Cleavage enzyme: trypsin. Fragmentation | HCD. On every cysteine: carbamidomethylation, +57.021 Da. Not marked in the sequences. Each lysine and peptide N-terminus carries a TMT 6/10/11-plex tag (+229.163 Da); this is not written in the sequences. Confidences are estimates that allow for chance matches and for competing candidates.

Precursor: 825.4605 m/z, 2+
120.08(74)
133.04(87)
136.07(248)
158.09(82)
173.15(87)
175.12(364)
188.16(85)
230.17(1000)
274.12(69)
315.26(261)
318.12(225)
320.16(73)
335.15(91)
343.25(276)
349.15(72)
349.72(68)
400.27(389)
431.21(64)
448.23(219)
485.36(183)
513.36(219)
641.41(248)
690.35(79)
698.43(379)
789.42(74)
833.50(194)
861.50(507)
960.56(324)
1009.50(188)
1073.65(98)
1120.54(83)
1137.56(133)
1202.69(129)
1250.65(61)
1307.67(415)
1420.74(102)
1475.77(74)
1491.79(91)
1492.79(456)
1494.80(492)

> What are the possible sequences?
LGLQGYVLELCR (prob. 99%)

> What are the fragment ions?
230.17 (tag ion); 861.50 (b6); 1307.67 (y11); 400.27 (b2); 698.43 (b5); 175.12 (y1); 960.56 (b7); 343.25 (b1); 315.26 (a1); 136.07 (Imm-Y); 641.41 (b4); 318.12 (y2-17); 448.23 (y3); 513.36 (b3); 833.50 (a6); 1009.50 (y8); 485.36 (a3); 1137.56 (y9); 1202.69 (b9); 1073.65 (b8); 335.15 (y2); 133.04 (Imm-C(cam)); 1120.54 (y9-17); 158.09 (y1-17); 690.35 (y5); 789.42 (y6); 320.16 (internal GYV); 349.15 (internal QGY); 274.12 (internal LC); 431.21 (y3-17); 1250.65 (y10)

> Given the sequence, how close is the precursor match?
Calculation gives m/z 825.4660, hence an error of -6.6 ppm.

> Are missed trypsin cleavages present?
Zero missed sites.

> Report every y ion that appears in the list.
y1, y2, y3, y5, y6, y8, y9, y10 and y11.